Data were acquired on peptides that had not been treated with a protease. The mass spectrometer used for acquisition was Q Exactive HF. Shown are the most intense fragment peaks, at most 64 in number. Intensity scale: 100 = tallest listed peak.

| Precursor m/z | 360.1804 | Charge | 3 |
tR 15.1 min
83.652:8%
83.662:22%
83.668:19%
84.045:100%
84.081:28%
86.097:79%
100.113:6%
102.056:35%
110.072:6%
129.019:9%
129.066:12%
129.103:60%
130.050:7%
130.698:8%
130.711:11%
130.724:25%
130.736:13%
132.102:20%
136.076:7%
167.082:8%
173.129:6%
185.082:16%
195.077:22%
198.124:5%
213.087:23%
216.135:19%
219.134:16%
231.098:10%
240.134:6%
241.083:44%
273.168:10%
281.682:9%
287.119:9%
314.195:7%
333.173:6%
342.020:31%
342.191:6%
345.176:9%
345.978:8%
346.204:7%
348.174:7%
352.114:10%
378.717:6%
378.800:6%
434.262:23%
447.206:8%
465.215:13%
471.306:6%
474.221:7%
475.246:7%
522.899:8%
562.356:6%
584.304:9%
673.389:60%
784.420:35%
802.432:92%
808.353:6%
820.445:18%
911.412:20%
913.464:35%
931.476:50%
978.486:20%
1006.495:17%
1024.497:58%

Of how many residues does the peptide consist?
The peptide has 9 residues.

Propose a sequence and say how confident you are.
EEEEKSKSL [confident, 99%]

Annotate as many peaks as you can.
| m/z | ion |
|---|---|
| 84.05 | immonium E-H2O |
| 84.08 | immonium K-NH3 |
| 86.10 | immonium L/I |
| 102.06 | a1 |
| 132.10 | y1 |
| 219.13 | y2 |
| 231.10 | a2 |
| 241.08 | b2-H2O |
| 273.17 | y5-NH3^2 |
| 281.68 | y5^2 |
| 345.18 | int EKS |
| 346.20 | y6^2 |
| 434.26 | y4 |
| 465.22 | b8-H2O^2 |
| 474.22 | b8^2 |
| 475.25 | y8^2 |
| 562.36 | y5 |
| 673.39 | y6-H2O |
| 802.43 | y7-H2O |
| 820.45 | y7 |
| 931.48 | y8-H2O |

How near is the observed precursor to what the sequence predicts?
Error in ppm: +0.4 (calculated m/z 360.1803).

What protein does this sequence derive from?
Myosin-9 (MYH9, P35579), residues 1010 to 1018.

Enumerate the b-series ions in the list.
b8.

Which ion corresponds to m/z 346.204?
At m/z 346.204: y6^2, corresponding to the last 6 residues (EKSKSL), charge 2+.